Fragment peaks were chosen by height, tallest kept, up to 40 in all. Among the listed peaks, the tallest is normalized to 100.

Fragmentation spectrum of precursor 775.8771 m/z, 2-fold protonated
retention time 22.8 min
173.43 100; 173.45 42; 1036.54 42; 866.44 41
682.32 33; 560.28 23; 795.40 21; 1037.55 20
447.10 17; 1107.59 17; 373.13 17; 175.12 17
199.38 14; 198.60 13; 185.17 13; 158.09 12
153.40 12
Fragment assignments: 175.12 (y1), 682.32 (y5), 795.40 (y6), 866.44 (y7), 1036.54 (y9), 1107.59 (y10), 373.13 (b4), 158.09 (y1-NH3)
First choice: AADDAAGLAISEKM[Dioxidation]R
P(correct): 0.80
Other contenders: another sequence or form 0.20
Precursor neutral mass: 1549.740 Da

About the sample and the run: Sample: Clostridioides difficile 630. Sample conditions: strain: 630; material: cell lysate; extract: RNA-bait pull-down eluate (streptavidin beads). The peptides come from proteins digested with trypsin. How were the spectra acquired? On Orbitrap Fusion, using HCD.